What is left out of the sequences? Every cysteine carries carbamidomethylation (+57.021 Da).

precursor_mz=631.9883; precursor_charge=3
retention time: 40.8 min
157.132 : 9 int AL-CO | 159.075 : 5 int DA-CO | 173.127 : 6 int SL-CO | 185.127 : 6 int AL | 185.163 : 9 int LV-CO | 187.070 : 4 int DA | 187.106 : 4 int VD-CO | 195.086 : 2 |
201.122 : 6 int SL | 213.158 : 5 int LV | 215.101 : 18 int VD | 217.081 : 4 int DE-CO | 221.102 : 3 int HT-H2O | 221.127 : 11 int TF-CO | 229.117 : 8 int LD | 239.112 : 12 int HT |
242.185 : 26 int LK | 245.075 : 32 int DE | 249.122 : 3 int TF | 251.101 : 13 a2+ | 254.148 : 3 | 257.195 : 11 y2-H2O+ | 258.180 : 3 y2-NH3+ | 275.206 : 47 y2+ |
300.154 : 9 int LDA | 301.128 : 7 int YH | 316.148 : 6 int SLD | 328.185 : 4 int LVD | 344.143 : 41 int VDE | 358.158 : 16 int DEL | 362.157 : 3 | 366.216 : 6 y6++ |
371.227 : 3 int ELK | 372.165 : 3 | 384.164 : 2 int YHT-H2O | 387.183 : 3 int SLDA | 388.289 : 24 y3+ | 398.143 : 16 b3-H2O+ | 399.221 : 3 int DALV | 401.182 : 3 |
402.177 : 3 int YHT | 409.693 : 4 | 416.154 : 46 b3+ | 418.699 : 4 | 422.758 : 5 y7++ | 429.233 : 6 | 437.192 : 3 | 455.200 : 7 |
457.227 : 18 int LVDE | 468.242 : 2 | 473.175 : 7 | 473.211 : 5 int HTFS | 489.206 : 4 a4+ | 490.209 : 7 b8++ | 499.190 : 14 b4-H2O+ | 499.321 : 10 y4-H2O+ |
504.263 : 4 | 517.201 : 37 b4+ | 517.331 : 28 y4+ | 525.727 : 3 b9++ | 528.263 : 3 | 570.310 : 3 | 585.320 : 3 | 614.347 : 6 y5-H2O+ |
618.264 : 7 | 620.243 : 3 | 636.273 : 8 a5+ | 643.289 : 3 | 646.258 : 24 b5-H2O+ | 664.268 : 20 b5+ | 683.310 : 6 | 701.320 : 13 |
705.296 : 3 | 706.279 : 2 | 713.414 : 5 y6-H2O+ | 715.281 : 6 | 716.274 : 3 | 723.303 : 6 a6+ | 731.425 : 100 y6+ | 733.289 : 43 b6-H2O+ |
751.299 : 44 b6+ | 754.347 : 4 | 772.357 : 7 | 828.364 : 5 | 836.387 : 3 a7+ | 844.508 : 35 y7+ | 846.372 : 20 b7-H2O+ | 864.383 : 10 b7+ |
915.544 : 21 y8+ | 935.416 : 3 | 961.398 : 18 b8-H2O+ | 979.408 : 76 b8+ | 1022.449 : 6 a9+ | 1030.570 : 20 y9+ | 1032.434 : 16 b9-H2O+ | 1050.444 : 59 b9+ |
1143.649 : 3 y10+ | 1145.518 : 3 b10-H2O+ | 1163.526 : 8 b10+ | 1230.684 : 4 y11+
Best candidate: DYHTFSLDALVDELKK
Certainty: 99%
Also possible: none
Mods: none | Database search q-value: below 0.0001 | Protein match: Chromosome segregation protein (Fjoh_2587, A5FGQ3) | Protein positions: 86-101

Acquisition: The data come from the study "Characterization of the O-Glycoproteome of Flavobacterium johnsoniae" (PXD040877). Organism of origin: Flavobacterium johnsoniae UW101. The sample: strain: UW101; material: soluble fraction; extract: SDS-PAGE gel bands, trypsin digest. Proteins were digested with trypsin. Note that the instrument was Orbitrap Fusion Lumos.